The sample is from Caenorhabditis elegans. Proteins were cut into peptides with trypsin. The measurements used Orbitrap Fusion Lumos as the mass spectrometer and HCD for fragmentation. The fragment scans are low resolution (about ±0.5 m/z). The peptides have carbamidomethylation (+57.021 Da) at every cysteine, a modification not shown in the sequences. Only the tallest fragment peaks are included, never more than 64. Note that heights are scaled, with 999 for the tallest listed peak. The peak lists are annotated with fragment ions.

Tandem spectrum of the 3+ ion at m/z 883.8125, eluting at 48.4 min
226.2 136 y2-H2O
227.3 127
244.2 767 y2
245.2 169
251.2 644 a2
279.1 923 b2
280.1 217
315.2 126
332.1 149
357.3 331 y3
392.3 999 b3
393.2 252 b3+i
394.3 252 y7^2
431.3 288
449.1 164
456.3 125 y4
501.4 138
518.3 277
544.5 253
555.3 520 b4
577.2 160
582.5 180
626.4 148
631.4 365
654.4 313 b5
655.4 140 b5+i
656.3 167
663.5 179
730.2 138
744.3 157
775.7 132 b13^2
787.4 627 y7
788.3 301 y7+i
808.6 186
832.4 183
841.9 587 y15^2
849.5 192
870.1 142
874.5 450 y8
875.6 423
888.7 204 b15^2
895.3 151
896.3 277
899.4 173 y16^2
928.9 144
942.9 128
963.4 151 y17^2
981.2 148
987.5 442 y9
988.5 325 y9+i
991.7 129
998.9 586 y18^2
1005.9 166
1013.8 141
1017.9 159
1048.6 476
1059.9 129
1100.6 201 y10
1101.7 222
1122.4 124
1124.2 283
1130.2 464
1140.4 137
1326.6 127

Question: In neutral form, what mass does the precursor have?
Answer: M = (m/z − 1.00728) × 3 = 2648.416 Da.

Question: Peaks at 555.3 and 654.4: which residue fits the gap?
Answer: Spacing 99.1 -> valine (V), residue mass 99.1.

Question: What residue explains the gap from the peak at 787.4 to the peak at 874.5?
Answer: The separation is 87.1, consistent with serine (S) at residue mass 87.0.

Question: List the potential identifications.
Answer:
  DYLYVAQDPKDQLLLSPAYVIPK (prob. 0.99)